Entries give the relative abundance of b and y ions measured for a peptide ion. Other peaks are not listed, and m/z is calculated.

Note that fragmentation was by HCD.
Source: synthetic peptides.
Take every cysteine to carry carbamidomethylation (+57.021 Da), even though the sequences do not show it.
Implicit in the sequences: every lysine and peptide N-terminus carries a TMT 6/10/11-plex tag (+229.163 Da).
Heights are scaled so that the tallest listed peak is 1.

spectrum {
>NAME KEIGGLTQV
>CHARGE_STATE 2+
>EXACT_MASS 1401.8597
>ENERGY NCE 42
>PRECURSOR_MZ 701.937
|mass|Relative|annotation|
|-----|-----|-----|
|118.086|0.05|y1|
|246.145|0.06|y2|
|347.193|0.03|y3|
|443.792|0.26|b4(2+)|
|472.302|1.00|b5(2+)|
|528.845|0.46|b6(2+)|
|579.368|0.26|b7(2+)|
|587.428|0.17|b1|
|643.398|0.10|b8(2+)|
|716.471|0.24|b2|
|829.555|0.09|b3|
|886.576|0.09|b4|
|943.598|0.28|b5|
|1056.682|0.11|b6|
|1157.729|0.04|b7|
}

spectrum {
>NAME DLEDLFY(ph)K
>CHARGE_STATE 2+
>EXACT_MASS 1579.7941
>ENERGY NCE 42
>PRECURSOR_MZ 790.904
|mass|Relative|annotation|
|-----|-----|-----|
|345.197|0.84|b1|
|376.276|0.66|y1|
|458.281|0.28|b2|
|587.324|0.22|b3|
|619.305|0.19|y2|
|702.351|1.00|b4|
|766.374|0.13|y3|
|815.435|0.20|b5|
|962.503|0.17|b6|
}

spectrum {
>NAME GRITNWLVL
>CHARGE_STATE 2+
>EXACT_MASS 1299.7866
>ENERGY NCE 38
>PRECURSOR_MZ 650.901
|mass|Relative|annotation|
|-----|-----|-----|
|132.102|0.04|y1|
|231.170|0.14|y2|
|329.216|0.02|b4(2+)|
|386.237|0.20|b5(2+)|
|443.293|0.03|b2|
|479.277|0.76|b6(2+)|
|535.819|1.00|b7(2+)|
|585.353|0.31|b8(2+)|
|771.467|0.08|b5|
|957.547|0.12|b6|
|1070.631|0.09|b7|
|1169.699|0.01|b8|
}

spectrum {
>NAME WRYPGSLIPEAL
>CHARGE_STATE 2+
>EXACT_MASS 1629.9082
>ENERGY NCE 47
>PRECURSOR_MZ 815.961
|mass|Relative|annotation|
|-----|-----|-----|
|132.102|0.74|y1|
|203.139|0.36|y2|
|332.182|0.08|y3|
|416.250|0.74|b1|
|429.234|0.26|y4|
|488.764|1.00|b6(2+)|
|545.306|0.26|b7(2+)|
|572.351|0.79|b2|
|601.848|0.06|b8(2+)|
|735.414|0.19|b3|
|742.435|0.08|y7|
|889.488|0.21|b5|
|976.520|0.68|b6|
|1089.604|0.42|b7|
}

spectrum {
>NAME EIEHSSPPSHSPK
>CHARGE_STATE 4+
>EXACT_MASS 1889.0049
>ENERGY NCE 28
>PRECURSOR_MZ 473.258
|mass|Relative|annotation|
|-----|-----|-----|
|237.168|0.14|y2(2+)|
|280.684|0.06|y3(2+)|
|349.213|0.02|y4(2+)|
|369.703|0.18|b4(2+)|
|376.276|0.08|y1|
|413.219|0.09|b5(2+)|
|444.224|0.13|b10(3+)|
|456.735|0.06|b6(2+)|
|473.328|1.00|y2|
|473.579|0.30|y11(3+)|
|489.782|0.21|y7(2+)|
|505.261|0.04|b7(2+)|
|505.586|0.02|b12(3+)|
|533.298|0.05|y8(2+)|
|560.361|0.12|y3|
|576.814|0.09|y9(2+)|
|597.304|0.12|b9(2+)|
|601.339|0.17|b3|
|709.349|0.02|b11(2+)|
|912.462|0.06|b6|
}

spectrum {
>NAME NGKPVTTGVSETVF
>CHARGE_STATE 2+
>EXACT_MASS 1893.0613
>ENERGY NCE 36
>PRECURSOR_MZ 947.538
|mass|Relative|annotation|
|-----|-----|-----|
|166.086|0.06|y1|
|265.155|0.07|y2|
|344.213|0.10|b1|
|401.235|0.04|b2|
|578.858|0.25|b7(2+)|
|607.369|0.95|b8(2+)|
|656.903|0.94|b9(2+)|
|700.419|0.69|b10(2+)|
|758.492|0.34|b3|
|764.940|1.00|b11(2+)|
|815.464|0.75|b12(2+)|
|864.998|0.11|b13(2+)|
|954.614|0.14|b5|
|1055.661|0.06|b6|
|1156.709|0.04|b7|
|1213.730|0.07|b8|
|1312.799|0.07|b9|
|1399.831|0.04|b10|
|1528.874|0.03|b11|
}

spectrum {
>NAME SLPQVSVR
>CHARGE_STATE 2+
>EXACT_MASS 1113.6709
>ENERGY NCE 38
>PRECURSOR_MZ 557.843
|mass|Relative|annotation|
|-----|-----|-----|
|175.119|0.94|y1|
|274.187|0.10|y2|
|317.202|0.71|b1|
|343.203|0.07|y6(2+)|
|361.219|0.09|y3|
|430.286|1.00|b2|
|460.288|0.07|y4|
|527.339|0.05|b3|
|588.346|0.05|y5|
|655.398|0.67|b4|
|685.399|0.65|y6|
|754.466|0.19|b5|
|798.483|0.16|y7|
|841.498|0.20|b6|
}

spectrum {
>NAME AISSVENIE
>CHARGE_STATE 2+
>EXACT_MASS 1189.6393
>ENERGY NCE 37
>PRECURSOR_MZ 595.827
|mass|Relative|annotation|
|-----|-----|-----|
|148.060|0.16|y1|
|261.145|0.08|y2|
|301.207|0.12|b1|
|414.291|0.19|b2|
|501.323|0.19|b3|
|588.355|0.85|b4|
|687.424|0.65|b5|
|816.466|1.00|b6|
|930.509|0.83|b7|
}

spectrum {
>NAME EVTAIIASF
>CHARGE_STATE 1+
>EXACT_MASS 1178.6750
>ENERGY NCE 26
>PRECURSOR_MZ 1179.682
|mass|Relative|annotation|
|-----|-----|-----|
|359.213|0.06|b1|
|458.281|0.13|b2|
|559.329|0.13|b3|
|630.366|0.44|b4|
|743.450|0.97|b5|
|856.534|1.00|b6|
|927.571|0.78|b7|
|1014.603|0.37|b8|
}

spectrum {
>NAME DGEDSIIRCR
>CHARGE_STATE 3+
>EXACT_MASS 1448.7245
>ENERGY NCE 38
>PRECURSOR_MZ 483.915
|mass|Relative|annotation|
|-----|-----|-----|
|175.119|0.11|y1|
|246.129|0.01|y3(2+)|
|302.671|0.03|y4(2+)|
|335.150|0.10|y2|
|345.197|0.07|b1|
|359.213|0.03|y5(2+)|
|402.219|0.07|b2|
|402.729|1.00|y6(2+)|
|460.243|0.12|y7(2+)|
|491.251|0.01|y3|
|531.261|0.18|b3|
|553.275|0.31|y9(2+)|
|558.298|0.04|b8(2+)|
|604.335|0.03|y4|
|646.288|0.57|b4|
|733.320|0.24|b5|
|846.404|0.05|b6|
}

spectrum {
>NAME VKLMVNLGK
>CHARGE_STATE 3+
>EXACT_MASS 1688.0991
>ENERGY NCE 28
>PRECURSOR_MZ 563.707
|mass|Relative|annotation|
|-----|-----|-----|
|329.239|0.11|b1|
|343.752|0.19|b2(2+)|
|376.276|0.11|y1|
|400.294|0.43|b3(2+)|
|433.297|0.69|y2|
|465.814|1.00|b4(2+)|
|515.348|0.57|b5(2+)|
|546.381|0.30|y3|
|572.370|0.81|b6(2+)|
|628.912|0.37|b7(2+)|
|657.423|0.09|b8(2+)|
|660.424|0.56|y4|
|680.941|0.22|y8(2+)|
|686.497|0.04|b2|
|759.493|0.37|y5|
|799.581|0.06|b3|
|890.533|0.15|y6|
|930.621|0.09|b4|
|1003.617|0.07|y7|
|1029.689|0.06|b5|
|1143.732|0.06|b6|
|1256.817|0.02|b7|
}

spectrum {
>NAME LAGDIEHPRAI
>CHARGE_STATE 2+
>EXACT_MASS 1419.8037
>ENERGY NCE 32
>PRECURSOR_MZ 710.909
|mass|Relative|annotation|
|-----|-----|-----|
|343.254|0.51|b1|
|414.291|0.25|b2|
|456.293|0.51|y4|
|471.313|0.08|b3|
|483.266|0.06|b7(2+)|
|586.340|1.00|b4|
|593.352|0.77|y5|
|609.843|0.39|b9(2+)|
|645.362|0.13|b10(2+)|
|699.424|0.11|b5|
|722.394|0.12|y6|
|828.466|0.70|b6|
|835.478|0.75|y7|
|965.525|0.34|b7|
|1007.527|0.18|y9|
|1078.564|0.38|y10|
}

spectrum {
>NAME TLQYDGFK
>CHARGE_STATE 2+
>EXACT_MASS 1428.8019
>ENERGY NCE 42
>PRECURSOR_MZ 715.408
|mass|Relative|annotation|
|-----|-----|-----|
|331.218|0.97|b1|
|376.276|0.52|y1|
|444.302|0.51|b2|
|523.344|0.15|y2|
|572.361|0.55|b3|
|580.366|1.00|y3|
|695.393|0.21|y4|
|735.424|0.08|b4|
|850.451|0.33|b5|
|858.456|0.17|y5|
|907.472|0.07|b6|
|986.514|0.07|y6|
|1054.541|0.04|b7|
|1099.599|0.05|y7|
}

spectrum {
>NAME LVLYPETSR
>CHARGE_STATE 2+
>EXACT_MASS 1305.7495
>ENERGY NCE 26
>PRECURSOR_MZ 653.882
|mass|Relative|annotation|
|-----|-----|-----|
|175.119|0.37|y1|
|262.151|0.04|y2|
|343.254|0.86|b1|
|363.199|0.73|y3|
|442.323|0.62|b2|
|555.407|0.59|b3|
|589.294|0.40|y5|
|718.470|0.99|b4|
|752.357|0.39|y6|
|865.441|0.67|y7|
|944.565|0.64|b6|
|964.510|1.00|y8|
}